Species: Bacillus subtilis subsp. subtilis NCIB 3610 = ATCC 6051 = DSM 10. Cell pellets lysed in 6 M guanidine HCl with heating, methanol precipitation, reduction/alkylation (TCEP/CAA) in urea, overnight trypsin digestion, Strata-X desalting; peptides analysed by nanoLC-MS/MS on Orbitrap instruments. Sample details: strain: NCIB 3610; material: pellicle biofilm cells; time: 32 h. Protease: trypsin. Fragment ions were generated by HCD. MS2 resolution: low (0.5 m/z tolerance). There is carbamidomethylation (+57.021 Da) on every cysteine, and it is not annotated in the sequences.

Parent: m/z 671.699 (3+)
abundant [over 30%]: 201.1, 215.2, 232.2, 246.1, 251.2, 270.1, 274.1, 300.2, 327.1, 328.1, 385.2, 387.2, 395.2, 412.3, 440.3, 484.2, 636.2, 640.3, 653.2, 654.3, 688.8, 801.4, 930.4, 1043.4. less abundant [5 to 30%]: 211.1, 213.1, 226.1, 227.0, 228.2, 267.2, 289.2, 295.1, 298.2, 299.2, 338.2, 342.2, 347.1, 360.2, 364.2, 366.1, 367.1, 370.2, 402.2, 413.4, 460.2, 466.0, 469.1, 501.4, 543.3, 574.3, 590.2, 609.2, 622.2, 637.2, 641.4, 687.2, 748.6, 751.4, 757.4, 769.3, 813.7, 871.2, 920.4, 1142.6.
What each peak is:
y2-H2O 228.2
y2 246.1
b2 274.1
y3-H2O 299.2
y7++ 385.2
b3 387.2
y5 543.3
b16+++ 590.2
y6 640.3
y6 isotope 641.4
b12++ 687.2
y13++ 688.8
y7-H2O 751.4
y14++ 757.4
y7 769.3
b8 920.4
Suggested sequence: SWLLHPDAPKVEPPEAVK
Confidence: 99%
Close rivals: -
PTMs: none; Calculated monoisotopic mass: 2012.0731 Da; Share of listed intensity explained: 27%; Bonds covered: 9 of 17; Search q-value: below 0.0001; From protein: Oligopeptide transport ATP-binding protein OppD (oppD, P24136); Organism: Bacillus subtilis; Observed mass: 2012.075 Da; Residues the ladder does not order: S1-W2, P6-A8, P9-V11, P14-A16, V17-K18